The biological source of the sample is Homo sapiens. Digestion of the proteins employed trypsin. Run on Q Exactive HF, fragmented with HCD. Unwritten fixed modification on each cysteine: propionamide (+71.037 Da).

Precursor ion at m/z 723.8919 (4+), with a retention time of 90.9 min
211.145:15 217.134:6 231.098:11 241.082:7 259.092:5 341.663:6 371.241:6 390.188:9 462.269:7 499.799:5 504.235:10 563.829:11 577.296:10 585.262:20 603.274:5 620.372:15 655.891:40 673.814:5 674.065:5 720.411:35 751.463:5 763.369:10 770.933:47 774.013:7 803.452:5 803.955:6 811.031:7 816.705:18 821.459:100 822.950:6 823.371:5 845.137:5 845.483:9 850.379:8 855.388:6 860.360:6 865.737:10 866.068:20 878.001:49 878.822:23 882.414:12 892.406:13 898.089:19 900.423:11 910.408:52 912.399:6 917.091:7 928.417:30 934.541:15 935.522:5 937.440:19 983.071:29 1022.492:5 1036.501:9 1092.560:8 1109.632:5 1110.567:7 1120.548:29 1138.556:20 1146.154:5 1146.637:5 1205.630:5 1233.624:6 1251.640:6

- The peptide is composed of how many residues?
  The peptide has 25 residues.

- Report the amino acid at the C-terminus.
  Residue: arginine (R).

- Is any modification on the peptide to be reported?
  No modifications to list.

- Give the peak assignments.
    211.15 internal-PL
  231.10 a2
  241.08 b2-H2O
  259.09 b2
  341.66 b6-H2O²⁺
  371.24 y3
  390.19 b7-H2O²⁺
  499.80 y8²⁺
  504.24 b9-H2O²⁺
  563.83 y9²⁺
  585.26 b5-H2O
  603.27 b5
  620.37 y10²⁺
  655.89 y11²⁺
  720.41 y12²⁺
  751.46 y6-NH3
  770.93 y13²⁺
  821.46 y14²⁺
  845.14 y22³⁺
  878.00 y15²⁺
  878.82 y23³⁺
  900.42 a8
  910.41 b8-H2O
  928.42 b8
  934.54 y16²⁺
  983.07 y17²⁺
  1109.63 y9-NH3
  1110.57 a10
  1120.55 b10-H2O
  1138.56 b10
  1233.62 b11-H2O
  1251.64 b11

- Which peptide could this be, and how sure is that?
  EETSRPPMPLITTEALQMVQLRPVR
ID confidence: 99%

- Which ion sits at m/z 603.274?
  The peak at m/z 603.274 is the ion b5, which here means the first 5 residues (EETSR), charge 1+.

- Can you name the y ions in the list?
  y3, y8, y9, y10, y11, y12, y13, y14, y15, y16, y17, y22 and y23.

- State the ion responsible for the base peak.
  m/z 821.459: y14²⁺, the last 14 residues (TTEALQMVQLRPVR), charge 2+.

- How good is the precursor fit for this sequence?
  Calculation gives m/z 723.8913, hence an error of +0.8 ppm.